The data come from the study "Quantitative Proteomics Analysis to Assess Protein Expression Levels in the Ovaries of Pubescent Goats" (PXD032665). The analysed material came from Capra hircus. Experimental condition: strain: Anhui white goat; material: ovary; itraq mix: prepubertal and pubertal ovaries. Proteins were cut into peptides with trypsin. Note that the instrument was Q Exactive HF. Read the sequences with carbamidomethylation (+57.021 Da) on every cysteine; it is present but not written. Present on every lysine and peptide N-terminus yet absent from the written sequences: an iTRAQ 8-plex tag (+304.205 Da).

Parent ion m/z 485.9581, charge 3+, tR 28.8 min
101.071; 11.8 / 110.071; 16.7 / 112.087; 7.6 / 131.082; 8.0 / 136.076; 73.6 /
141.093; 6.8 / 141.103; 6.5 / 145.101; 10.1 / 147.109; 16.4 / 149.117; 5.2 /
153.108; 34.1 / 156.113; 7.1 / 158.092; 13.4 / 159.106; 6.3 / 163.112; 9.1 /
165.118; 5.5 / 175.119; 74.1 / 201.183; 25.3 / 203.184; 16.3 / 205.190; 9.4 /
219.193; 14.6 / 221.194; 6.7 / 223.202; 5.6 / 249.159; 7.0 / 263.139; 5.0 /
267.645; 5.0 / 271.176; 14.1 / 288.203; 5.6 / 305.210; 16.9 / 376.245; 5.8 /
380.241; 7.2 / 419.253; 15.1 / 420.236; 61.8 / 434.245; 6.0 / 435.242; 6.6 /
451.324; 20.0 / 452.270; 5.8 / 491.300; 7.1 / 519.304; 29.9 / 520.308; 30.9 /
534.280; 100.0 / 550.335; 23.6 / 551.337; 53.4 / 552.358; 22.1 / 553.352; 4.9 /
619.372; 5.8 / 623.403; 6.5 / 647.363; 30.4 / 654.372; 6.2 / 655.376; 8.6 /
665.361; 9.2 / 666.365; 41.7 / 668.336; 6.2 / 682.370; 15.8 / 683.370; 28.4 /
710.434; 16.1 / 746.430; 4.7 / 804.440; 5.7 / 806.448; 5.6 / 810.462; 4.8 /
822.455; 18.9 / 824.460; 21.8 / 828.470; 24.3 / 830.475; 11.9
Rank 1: NDLVSATK [confident, 99%]
Calculated mass: 1454.8554 Da; Precursor mass error: -2.0 ppm; Intensity explained: 24%; Cleavages seen: 7 of 7; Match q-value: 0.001; Observed mass: 1454.852 Da
Peak annotations: tag ion (305.210); b1 (419.253); y1 (451.324); y7^2 (519.304); b2 (534.280); y2 (552.358); a3 (619.372); y3 (623.403); b3 (647.363); y4 (710.434); b4 (746.430)